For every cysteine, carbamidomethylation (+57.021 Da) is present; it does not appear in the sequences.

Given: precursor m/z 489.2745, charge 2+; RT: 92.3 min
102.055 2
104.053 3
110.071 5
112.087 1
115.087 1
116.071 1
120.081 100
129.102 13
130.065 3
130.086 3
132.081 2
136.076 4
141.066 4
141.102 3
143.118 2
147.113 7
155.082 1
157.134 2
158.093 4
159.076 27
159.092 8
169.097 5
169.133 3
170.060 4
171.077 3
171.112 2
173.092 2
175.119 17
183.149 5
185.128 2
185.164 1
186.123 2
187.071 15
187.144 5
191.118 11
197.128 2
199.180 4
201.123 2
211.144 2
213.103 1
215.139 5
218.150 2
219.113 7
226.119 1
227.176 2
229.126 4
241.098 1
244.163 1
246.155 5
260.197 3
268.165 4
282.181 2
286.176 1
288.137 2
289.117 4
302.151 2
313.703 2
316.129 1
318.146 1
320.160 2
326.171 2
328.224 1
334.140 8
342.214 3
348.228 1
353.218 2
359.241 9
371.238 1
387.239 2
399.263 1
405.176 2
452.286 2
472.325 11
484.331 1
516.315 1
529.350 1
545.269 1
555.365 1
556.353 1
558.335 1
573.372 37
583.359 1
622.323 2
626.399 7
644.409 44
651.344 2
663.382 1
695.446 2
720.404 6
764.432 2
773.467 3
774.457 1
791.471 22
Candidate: DAFATLLAR [0.99]
Modifications: none
Elemental formula: C44H72N12O13
Monoisotopic mass: 976.5342 Da
Cleavages seen: 7 of 8
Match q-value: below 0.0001
Protein match: Release factor glutamine methyltransferase (prmC, Q1LIF1)
Position in protein: 84-92
Organism: Cupriavidus metallidurans
Order not fixed by the main ion series: D1-A2
Annotated peaks:
Imm-R-NH3 112.087
Imm-F 120.081
internal AT-H2O 155.082
internal LA-CO 157.134
y(1)-NH3 158.093
a(2) 159.076
internal AT 173.092
y(1) 175.119
internal LA 185.128
b(2) 187.071
internal TL-CO 187.144
internal AF-CO 191.118
internal TL-H2O 197.128
internal LL-CO 199.180
internal TL 215.139
internal AF 219.113
internal LL 227.176
y(2)-NH3 229.126
y(2) 246.155
internal ATL-H2O 268.165
internal ATL 286.176
internal FAT-H2O 302.151
y(6)-H2O 2+ 313.703
b(3)-H2O 316.129
internal FAT 320.160
internal TLL 328.224
b(3) 334.140
y(3)-NH3 342.214
y(3) 359.241
y(7)-H2O 2+ 387.239
internal ATLL 399.263
b(4) 405.176
y(4) 472.325
y(5)-H2O 555.365
y(5) 573.372
y(6)-H2O 626.399
y(6) 644.409
y(7)-H2O 773.467
y(7)-NH3 774.457
y(7) 791.471

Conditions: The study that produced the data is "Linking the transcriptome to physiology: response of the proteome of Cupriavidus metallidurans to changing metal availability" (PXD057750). Source organism: Cupriavidus metallidurans CH34. The sample: medium: Tris-buffered mineral salt medium with sodium gluconate. The digestion used trypsin. Spectra were recorded on Orbitrap Exploris 480 using HCD fragmentation.